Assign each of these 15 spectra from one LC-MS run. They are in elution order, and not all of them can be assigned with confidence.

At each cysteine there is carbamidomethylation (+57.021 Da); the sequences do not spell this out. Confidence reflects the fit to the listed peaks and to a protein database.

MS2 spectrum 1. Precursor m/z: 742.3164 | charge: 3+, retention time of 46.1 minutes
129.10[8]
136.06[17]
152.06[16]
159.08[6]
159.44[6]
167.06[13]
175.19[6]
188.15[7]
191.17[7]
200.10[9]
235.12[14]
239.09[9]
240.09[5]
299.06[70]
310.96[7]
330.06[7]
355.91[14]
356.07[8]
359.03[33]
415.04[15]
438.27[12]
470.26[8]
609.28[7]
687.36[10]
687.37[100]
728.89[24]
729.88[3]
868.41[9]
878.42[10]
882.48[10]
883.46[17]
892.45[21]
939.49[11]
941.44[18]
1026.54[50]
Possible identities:
1. SGTGS[Phospho]GGST[Phospho]PHISGPGPGRPSSK | moderate
2. S[Phospho]GTGSGGST[Phospho]PHISGPGPGRPSSK | very low
3. SGT[Phospho]GSGGST[Phospho]PHISGPGPGRPSSK | very low
Localization is not certain.
Matched peaks under the best match:
687.37: y14 2+
1026.54: y11
728.89: y15-H3PO4 2+
941.44: y20-H3PO4 2+
939.49: y10
882.48: y9
878.42: y18 2+
129.10: y1-H2O
470.26: y10 2+

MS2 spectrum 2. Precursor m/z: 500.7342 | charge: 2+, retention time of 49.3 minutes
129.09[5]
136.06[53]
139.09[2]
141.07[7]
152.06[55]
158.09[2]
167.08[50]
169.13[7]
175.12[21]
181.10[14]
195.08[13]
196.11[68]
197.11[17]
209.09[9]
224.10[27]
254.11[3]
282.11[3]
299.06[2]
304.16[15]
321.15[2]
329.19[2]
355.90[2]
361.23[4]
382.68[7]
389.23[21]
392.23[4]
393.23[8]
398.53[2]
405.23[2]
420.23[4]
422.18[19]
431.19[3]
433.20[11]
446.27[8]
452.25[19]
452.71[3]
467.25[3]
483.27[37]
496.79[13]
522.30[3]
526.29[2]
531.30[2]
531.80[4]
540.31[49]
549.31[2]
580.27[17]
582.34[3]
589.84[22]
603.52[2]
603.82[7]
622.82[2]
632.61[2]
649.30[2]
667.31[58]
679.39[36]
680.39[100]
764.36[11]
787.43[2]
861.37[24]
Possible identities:
1. GS[Phospho]PPVPGGPR | high
Mods: phosphorylation on S2; Monoisotopic mass: 999.4539 Da; Precursor mass error: -0.0 ppm
Matched peaks:
483.27: y5
679.39: y7
224.10: b3-H3PO4
175.12: y1
420.23: b5-H3PO4
582.34: y6
321.15: b4-H3PO4
329.19: y3
158.09: y1-NH3

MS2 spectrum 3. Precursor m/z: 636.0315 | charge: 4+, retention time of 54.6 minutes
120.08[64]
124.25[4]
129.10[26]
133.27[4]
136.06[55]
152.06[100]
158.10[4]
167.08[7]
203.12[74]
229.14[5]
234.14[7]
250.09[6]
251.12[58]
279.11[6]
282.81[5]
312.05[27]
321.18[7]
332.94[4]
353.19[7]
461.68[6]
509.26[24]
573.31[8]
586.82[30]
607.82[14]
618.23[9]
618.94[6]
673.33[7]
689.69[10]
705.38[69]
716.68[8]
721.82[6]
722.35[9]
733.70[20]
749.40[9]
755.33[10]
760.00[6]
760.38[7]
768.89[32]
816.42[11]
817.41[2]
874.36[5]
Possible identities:
1. FMEQSRS[Phospho]PSVS[Phospho]PSKQPVSTSSK | low
2. FMEQS[Phospho]RSPSVS[Phospho]PSKQPVSTSSK | very low
3. FMEQSRSPS[Phospho]VS[Phospho]PSKQPVSTSSK | very low
4. FMEQSRS[Phospho]PSVSPS[Phospho]KQPVSTSSK | very low
Localization is not certain.
Matched peaks under the best match:
705.38: y7
120.08: imm(F)
251.12: a2
129.10: y1-H2O
509.26: y5
607.82: y12-H3PO4 2+
816.42: y8-NH3
749.40: y15-H3PO4 2+
573.31: y11 2+
234.14: y2
321.18: y3
353.19: y7 2+
279.11: b2

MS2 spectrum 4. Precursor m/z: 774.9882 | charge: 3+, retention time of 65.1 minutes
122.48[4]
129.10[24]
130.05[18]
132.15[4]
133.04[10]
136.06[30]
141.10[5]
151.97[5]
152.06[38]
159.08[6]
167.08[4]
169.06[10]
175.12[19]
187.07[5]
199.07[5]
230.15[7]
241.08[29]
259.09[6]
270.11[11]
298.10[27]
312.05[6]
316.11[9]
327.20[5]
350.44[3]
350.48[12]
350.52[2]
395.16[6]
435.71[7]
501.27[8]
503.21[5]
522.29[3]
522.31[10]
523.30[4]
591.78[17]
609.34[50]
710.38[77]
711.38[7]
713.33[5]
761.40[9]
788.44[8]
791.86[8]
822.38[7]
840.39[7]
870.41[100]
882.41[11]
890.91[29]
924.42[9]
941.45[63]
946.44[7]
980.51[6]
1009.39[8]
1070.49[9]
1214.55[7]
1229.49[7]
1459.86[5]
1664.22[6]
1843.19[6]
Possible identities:
1. EGEEPTKGNS[Phospho]GSEACTSSFLR | moderate
2. EGEEPT[Phospho]KGNSGSEACTSSFLR | very low
Localization is not certain.
Matched peaks under the best match:
870.41: y7
710.38: y6
941.45: y8
609.34: y5
890.91: y17-H3PO4 2+
241.08: int EE-H2O
298.10: b3-H2O
175.12: y1
133.04: imm(C(cam))
522.31: y4
169.06: b2-H2O
924.42: b9-H2O
1070.49: y9
316.11: b3
791.86: y15-H3PO4 2+
230.15: int TK
435.71: y7 2+
1214.55: y11
259.09: int EE
159.08: a2
327.20: int PTK
187.07: b2

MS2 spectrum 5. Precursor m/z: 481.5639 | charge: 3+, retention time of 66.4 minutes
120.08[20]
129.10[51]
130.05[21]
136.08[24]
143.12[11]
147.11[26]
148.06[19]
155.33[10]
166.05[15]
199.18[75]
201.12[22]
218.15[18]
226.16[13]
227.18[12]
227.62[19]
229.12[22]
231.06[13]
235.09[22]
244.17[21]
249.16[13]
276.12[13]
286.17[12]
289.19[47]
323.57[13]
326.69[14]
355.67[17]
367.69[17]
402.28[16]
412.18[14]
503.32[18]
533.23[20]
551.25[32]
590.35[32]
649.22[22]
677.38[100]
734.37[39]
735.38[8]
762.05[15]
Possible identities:
1. LDSS[Phospho]PSVSSTLAAK | moderate
2. LDS[Phospho]SPSVSSTLAAK | very low
3. LDSSPS[Phospho]VSSTLAAK | very low
Localization is not certain.
Matched peaks under the best match:
677.38: y7
129.10: y1-H2O
289.19: y3
590.35: y6
147.11: y1
649.22: b6-H2O
201.12: a2
229.12: b2
218.15: y2
503.32: y5
402.28: y4
286.17: int TLA

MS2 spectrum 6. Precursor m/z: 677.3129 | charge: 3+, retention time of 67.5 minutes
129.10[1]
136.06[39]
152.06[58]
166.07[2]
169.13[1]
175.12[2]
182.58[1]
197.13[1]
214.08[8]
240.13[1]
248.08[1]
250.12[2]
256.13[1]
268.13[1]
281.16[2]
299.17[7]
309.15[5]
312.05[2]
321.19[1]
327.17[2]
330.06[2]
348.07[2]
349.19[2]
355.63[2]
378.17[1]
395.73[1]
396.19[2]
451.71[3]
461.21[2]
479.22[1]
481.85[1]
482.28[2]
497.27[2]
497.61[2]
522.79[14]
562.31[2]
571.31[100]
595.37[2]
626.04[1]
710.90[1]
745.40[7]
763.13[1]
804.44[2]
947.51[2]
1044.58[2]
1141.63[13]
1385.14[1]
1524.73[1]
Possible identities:
1. S[Phospho]SGLST[Phospho]PVPPSAGHLAHVR | low
2. SS[Phospho]GLST[Phospho]PVPPSAGHLAHVR | very low
3. SSGLS[Phospho]T[Phospho]PVPPSAGHLAHVR | very low
Localization is not certain.
Matched peaks under the best match:
571.31: y11 2+
522.79: y10 2+
1141.63: y11
214.08: b3-H3PO4
327.17: b4-H3PO4
947.51: y9
562.31: y11-H2O 2+
482.28: y4
175.12: y1
595.37: y5
169.13: int PV-CO
710.90: y14-H3PO4 2+
256.13: int PSA
197.13: int PV

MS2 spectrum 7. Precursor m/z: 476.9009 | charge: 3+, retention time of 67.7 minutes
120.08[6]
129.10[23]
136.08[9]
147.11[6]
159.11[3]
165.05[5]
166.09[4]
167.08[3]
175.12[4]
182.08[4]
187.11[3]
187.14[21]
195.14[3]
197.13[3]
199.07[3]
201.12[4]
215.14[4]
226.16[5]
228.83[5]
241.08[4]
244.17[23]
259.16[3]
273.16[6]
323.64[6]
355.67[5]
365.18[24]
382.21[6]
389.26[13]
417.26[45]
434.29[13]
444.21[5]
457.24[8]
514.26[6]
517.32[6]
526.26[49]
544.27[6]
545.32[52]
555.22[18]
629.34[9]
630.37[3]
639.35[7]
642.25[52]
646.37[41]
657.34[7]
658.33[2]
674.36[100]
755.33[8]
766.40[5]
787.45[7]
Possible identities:
1. RFIQELSGSS[Phospho]PK | high
2. RFIQELSGS[Phospho]SPK | very low
Localization is not certain.
Mods: phosphorylation on S10; Monoisotopic mass: 1427.6810 Da; Precursor mass error: -0.1 ppm
Matched peaks under the best match:
674.36: b5
642.25: y6
545.32: b4
417.26: b3
646.37: a5
129.10: y1-H2O
244.17: y2
555.22: y5
389.26: a3
457.24: y5-H3PO4
755.33: y7
787.45: b6
657.34: b5-NH3
120.08: imm(F)
273.16: b4 2+
544.27: y6-H3PO4
147.11: y1
517.32: a4
226.16: y2-H2O
201.12: int LS

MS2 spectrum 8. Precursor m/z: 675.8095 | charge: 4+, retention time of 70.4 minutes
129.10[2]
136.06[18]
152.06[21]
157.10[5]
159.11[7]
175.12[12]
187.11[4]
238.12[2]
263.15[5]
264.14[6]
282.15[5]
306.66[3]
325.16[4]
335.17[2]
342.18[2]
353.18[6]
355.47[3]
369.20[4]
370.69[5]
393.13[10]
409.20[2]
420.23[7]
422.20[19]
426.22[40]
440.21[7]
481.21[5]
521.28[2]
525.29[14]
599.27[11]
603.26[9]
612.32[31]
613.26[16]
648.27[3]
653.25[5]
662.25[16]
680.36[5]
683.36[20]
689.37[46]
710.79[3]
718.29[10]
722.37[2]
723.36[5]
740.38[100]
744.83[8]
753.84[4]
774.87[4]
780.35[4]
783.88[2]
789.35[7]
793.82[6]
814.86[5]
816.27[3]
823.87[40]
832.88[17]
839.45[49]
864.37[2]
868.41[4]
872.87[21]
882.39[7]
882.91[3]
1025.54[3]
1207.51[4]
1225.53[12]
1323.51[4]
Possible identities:
1. S[Phospho]RS[Phospho]PLDKDTYPPSASVVGASVGGHR | very high
Mods: phosphorylation on S1 and phosphorylation on S3; Monoisotopic mass: 2699.2106 Da; Precursor mass error: -0.6 ppm
Matched peaks:
740.38: y8
839.45: y9
689.37: y15 2+
426.22: y4
612.32: y6
683.36: y7
832.88: b15-H3PO4 2+
662.25: b10 2+
525.29: y5
175.12: y1
1225.53: b10-H3PO4
718.29: b6-H3PO4
393.13: b3-H3PO4
603.26: b5-H3PO4
420.23: y9 2+
159.11: int SV-CO
789.35: b14-H3PO4 2+
440.21: int PPSAS
793.82: b13-H2O 2+
353.18: int PPSA
264.14: int PPS-H2O
282.15: int PPS
653.25: b10-H2O 2+
157.10: int VG
481.21: b8-H3PO4 2+
263.15: y5 2+
370.69: y8 2+
680.36: y15-H2O 2+
369.20: y3
753.84: b13-H3PO4 2+
187.11: int SV
1323.51: b10
816.27: b6
306.66: y6 2+
1025.54: y11
409.20: y4-NH3
722.37: y8-H2O
129.10: int VG-CO
342.18: y7 2+

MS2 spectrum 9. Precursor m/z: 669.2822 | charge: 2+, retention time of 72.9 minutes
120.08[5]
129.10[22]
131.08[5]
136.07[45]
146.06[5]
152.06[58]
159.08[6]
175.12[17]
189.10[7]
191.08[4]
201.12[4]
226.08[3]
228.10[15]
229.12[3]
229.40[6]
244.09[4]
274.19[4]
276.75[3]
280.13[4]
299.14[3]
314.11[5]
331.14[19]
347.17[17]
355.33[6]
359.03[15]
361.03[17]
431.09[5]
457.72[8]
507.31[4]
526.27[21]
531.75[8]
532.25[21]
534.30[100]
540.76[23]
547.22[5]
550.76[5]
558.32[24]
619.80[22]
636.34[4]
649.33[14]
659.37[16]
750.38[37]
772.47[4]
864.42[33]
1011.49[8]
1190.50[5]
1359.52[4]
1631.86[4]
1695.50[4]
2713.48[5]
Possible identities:
1. SAS[Phospho]FNTDPYVR at M+1 | high
Mods: phosphorylation on S3; Monoisotopic mass: 1335.5496 Da
Matched peaks:
534.30: y4
750.38: y6
864.42: y7
540.76: y9-H3PO4 2+
619.80: precursor-H3PO4 2+
175.12: y1
228.10: b3-H3PO4
649.33: y5
1011.49: y8
159.08: b2
131.08: a2
120.08: imm(F)
274.19: y2

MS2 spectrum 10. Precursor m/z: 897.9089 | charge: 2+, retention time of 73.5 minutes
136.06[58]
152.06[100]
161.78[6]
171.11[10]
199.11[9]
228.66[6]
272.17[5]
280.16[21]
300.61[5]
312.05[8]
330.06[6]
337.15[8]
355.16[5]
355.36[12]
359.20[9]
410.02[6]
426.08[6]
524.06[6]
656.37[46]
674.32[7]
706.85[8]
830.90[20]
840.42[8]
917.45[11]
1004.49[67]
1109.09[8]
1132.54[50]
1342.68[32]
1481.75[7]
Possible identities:
1. TPSS[Phospho]PLQSCTPSLSPR | moderate
2. TPS[Phospho]SPLQSCTPSLSPR | very low
3. T[Phospho]PSSPLQSCTPSLSPR | very low
Localization is not certain.
Matched peaks under the best match:
1004.49: y9
1132.54: y10
656.37: y6
1342.68: y12
917.45: y8
171.11: a2
359.20: y3
199.11: b2
355.16: b4-H3PO4
272.17: y2

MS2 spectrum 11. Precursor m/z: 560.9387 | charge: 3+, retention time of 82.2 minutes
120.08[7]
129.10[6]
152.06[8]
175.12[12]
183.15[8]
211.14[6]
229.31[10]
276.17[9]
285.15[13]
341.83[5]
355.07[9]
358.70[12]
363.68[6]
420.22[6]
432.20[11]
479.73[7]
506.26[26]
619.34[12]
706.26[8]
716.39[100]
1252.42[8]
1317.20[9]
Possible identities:
1. LSQMQS[Phospho]PIPLTETR | moderate
2. LS[Phospho]QMQSPIPLTETR | very low
Localization is not certain.
Matched peaks under the best match:
716.39: y6
506.26: y4
358.70: y6 2+
619.34: y5
175.12: y1
276.17: y2
183.15: int PI-CO
211.14: int PI

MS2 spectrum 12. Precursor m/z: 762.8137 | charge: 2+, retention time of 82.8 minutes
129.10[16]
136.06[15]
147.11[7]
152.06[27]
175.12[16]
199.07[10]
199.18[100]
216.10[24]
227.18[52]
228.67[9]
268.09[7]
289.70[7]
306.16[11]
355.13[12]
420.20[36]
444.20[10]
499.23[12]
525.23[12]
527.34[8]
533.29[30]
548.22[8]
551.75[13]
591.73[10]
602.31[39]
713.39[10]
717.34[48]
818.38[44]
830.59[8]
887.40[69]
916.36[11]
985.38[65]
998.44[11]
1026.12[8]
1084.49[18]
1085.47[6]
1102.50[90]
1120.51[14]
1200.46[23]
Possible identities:
1. ILSQS[Phospho]TDS[Phospho]LNMR | high
2. ILS[Phospho]QSTDS[Phospho]LNMR | very low
Localization is not certain.
Mods: phosphorylation on S5 and phosphorylation on S8; Monoisotopic mass: 1523.6092 Da; Precursor mass error: +2.4 ppm
Matched peaks under the best match:
199.18: a2
985.38: y8-H3PO4
227.18: b2
717.34: y6-H3PO4
818.38: y7-H3PO4
602.31: y5-H3PO4
420.20: y3
533.29: y4
216.10: int SQ
175.12: y1
916.36: y7
306.16: y2

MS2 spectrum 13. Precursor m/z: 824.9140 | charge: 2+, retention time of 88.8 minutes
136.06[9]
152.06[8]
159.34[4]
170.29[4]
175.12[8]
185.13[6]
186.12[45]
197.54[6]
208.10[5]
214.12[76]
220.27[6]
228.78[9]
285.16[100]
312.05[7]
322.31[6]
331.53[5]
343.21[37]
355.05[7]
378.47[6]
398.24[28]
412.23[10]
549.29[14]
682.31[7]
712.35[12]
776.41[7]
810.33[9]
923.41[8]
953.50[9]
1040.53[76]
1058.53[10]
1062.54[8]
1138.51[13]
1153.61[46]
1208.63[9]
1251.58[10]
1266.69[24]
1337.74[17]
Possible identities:
1. NVALLSQLYHS[Phospho]PAR | very high
Mods: phosphorylation on S11; Monoisotopic mass: 1647.8134 Da; Precursor mass error: +0.0 ppm
Matched peaks:
285.16: b3
1040.53: y9-H3PO4
214.12: b2
1153.61: y10-H3PO4
186.12: a2
343.21: y3
398.24: b4
1266.69: y11-H3PO4
1337.74: y12-H3PO4
549.29: y5-H3PO4
1138.51: y9
712.35: y6-H3PO4
412.23: y4-H3PO4
1251.58: y10
810.33: y6
953.50: y8-H3PO4
1208.63: b11-H3PO4
175.12: y1
923.41: y7
185.13: int AL

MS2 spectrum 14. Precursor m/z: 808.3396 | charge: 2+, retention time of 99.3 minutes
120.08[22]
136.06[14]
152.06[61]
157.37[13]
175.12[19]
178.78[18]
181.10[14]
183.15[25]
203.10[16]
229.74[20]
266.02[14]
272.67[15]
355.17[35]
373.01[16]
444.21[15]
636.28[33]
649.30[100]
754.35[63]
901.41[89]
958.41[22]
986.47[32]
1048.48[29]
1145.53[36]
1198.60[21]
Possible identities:
1. TTTS[Phospho]PFFSEDTFR | high
2. TTT[Phospho]SPFFSEDTFR | very low
Localization is not certain.
Mods: phosphorylation on S4; Monoisotopic mass: 1614.6603 Da; Precursor mass error: +2.7 ppm
Matched peaks under the best match:
649.30: y5-H2O
901.41: y7
1145.53: y9
1048.48: y8
120.08: imm(F)
175.12: y1
203.10: b2

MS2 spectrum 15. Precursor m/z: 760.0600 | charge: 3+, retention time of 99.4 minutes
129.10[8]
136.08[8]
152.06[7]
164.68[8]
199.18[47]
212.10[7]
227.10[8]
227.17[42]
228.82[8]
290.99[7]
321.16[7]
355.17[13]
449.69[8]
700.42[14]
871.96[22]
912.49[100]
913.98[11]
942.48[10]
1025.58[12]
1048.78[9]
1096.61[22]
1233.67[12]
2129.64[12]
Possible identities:
1. LLAGT[Phospho]PEPSVHALPDALNNLR | high
Mods: phosphorylation on T5; Monoisotopic mass: 2277.1518 Da; Precursor mass error: +2.8 ppm
Matched peaks:
912.49: y8
199.18: a2
227.17: b2
871.96: y16 2+
1096.61: y10
700.42: y6
1233.67: y11
1025.58: y9
227.10: int PE

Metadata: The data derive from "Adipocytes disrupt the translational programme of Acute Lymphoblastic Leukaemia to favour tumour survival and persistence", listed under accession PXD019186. In terms of species, the sample is from Homo sapiens. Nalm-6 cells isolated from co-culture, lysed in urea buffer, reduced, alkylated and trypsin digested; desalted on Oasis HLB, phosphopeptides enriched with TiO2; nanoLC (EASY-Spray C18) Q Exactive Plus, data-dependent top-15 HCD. The peptides come from proteins digested with trypsin.